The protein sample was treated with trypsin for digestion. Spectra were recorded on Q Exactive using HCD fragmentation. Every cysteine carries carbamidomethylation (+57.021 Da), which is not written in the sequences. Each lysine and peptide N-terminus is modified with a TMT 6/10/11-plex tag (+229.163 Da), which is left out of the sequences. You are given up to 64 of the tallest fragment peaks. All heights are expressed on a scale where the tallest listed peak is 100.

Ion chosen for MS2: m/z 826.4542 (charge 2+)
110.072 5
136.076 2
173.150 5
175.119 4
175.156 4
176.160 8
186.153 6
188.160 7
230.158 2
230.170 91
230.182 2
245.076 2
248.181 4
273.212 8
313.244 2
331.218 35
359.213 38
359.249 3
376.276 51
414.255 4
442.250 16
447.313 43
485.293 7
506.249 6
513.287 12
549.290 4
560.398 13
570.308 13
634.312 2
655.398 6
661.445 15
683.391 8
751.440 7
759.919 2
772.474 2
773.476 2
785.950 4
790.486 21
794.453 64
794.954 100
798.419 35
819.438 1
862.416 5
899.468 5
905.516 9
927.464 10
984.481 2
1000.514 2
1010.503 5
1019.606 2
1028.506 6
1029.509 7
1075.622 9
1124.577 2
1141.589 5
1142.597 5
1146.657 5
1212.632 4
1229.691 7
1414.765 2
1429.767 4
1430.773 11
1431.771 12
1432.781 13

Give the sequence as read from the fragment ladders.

The precursor, m/z 826.4542 with charge state 2+, has neutral mass 1650.894 Da.

y series (read from the C-terminus; start 19.018, water plus a proton):
y1 376.276: +357.258 = K(+229.16)
y2 447.313: +71.037 = A
y3 560.398: +113.085 = L/I
y4 661.445: +101.047 = T
y5 790.486: +129.041 = E
y6 905.516: +115.030 = D
y8 1075.622: +170.106 = possibly A + V, or G + L/I (order not shown)
y9 1146.657: +71.035 = A
MH+ exceeds the last y ion by 505.24, corresponding to possibly E + M(+15.99), after taking off the terminal +229.16 (order not shown)

b series, reading in from the N-terminus, initial value a proton (1.007):
b1 359.213: +358.206 = E with the terminal +229.16
b2 506.249: +147.036 = M(+15.99)
b? 634.312: +128.063 = possibly Q, or A + G (order not shown)
b? 862.416: +228.104 = possibly D + L/I, or E + V, or M + P, or N + N (order not shown)

Given the precursor mass, the b ion at 634.312 and the y ion at 1075.622 break bonds that are 57.03 apart: G
Given the precursor mass, the b ion at 634.312 and the y ion at 905.516 break bonds that are 113.08 apart: L/I

The matched sequence, EM(ox)AGLDETIAK, has a theoretical mass of 1650.890 Da. The masses do not tell L from I, so that choice is not read from the ladders.

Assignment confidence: 99%
Labelled peaks: 794.954 = precursor-CH4SO++ isotope, 230.170 = cleaved tag, 794.453 = precursor-CH4SO++, 376.276 = y1, 447.313 = y2, 359.213 = b1, 798.419 = b6-CH4SO, 331.218 = a1, 790.486 = y5, 442.250 = b2-CH4SO, 661.445 = y4, 560.398 = y3, 570.308 = b4-CH4SO, 513.287 = b3-CH4SO, 927.464 = b7-CH4SO, 905.516 = y6, 1075.622 = y8, 683.391 = b5-CH4SO, 1029.509 = b8-CH4SO isotope, 1229.691 = y10-CH4SO, 1028.506 = b8-CH4SO, 506.249 = b2, 1146.657 = y9, 1142.597 = b9-CH4SO isotope, 1141.589 = b9-CH4SO, 862.416 = b6, 1212.632 = b10-CH4SO, 549.290 = a3, 359.249 = y1-NH3, 772.474 = y5-H2O, 634.312 = b4